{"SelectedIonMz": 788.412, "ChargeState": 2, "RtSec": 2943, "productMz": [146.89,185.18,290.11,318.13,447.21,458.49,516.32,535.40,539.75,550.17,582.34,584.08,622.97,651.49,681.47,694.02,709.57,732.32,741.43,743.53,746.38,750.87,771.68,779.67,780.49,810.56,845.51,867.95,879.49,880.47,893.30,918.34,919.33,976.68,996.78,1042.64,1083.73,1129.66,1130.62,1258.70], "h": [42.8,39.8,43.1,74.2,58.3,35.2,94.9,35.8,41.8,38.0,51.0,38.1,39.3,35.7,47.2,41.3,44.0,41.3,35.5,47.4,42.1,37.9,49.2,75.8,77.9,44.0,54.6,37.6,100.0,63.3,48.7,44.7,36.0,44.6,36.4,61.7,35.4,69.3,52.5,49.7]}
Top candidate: [Acetyl]-AGFESYVVVHNIAK (0.99)
Molecular formula: C73H110N18O21
Theoretical neutral mass: 1574.8093 Da
Explained intensity: 46%
Bonds covered: 7 of 13
Peak labels:
y5	582.34
y6	681.47
y7	780.49
y8	879.49
y9	1042.64
y10	1129.66
y11	1258.70
b3	318.13
b4	447.21
b5-H2O	516.32
a3	290.11
precursor-H2O(2+)	779.67
y8 13C	880.47
y10 13C	1130.62

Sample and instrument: The sample was prepared from Arabidopsis thaliana. Conditions of this sample: treatment: CLE45 peptide; material: roots; dose: 20 nM; time: 3 h treatment; extract: anti-GFP immunoprecipitate, gel lane 15-250 kDa. Cleaved with trypsin. MS instrument: Orbitrap Fusion. MS2 resolution: low (0.5 m/z tolerance).